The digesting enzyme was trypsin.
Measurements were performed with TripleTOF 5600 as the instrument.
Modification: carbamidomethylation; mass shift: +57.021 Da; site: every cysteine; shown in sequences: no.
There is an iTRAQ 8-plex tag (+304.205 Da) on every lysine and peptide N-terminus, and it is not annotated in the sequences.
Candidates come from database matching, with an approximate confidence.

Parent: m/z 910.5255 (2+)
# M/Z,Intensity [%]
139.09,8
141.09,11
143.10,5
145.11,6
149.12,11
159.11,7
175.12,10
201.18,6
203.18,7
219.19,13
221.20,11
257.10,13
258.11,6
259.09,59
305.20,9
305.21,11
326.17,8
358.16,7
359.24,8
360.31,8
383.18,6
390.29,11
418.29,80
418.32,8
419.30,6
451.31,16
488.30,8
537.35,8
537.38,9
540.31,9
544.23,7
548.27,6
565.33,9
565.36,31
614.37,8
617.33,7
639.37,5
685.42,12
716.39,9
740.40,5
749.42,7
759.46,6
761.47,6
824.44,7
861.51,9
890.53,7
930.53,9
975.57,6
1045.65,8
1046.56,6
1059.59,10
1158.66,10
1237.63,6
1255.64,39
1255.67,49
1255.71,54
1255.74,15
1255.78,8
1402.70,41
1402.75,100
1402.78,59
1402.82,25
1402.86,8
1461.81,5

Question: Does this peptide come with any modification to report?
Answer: No reportable modification.

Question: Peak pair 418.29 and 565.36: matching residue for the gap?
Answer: Subtraction gives 147.07, which matches the residue mass of phenylalanine (F) (147.07).

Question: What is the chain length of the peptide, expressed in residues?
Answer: The peptide is 13 residues long.

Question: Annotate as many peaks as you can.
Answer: {"175.12": "y1", "305.21": "cleaved tag", "326.17": "internal-PVE", "358.16": "internal-VEE", "359.24": "y3", "418.29": "b1", "537.38": "a2", "540.31": "internal-PVETL", "565.36": "b2", "617.33": "y5", "639.37": "internal-PVETLV", "716.39": "y6", "890.53": "b5", "930.53": "y8", "1255.71": "y11", "1402.75": "y12", "1461.81": "b10"}

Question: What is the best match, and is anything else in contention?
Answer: IFPVETLVEEAIR
Estimated confidence: 99%

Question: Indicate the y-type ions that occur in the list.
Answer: y1, y3, y5, y6, y8, y11 and y12.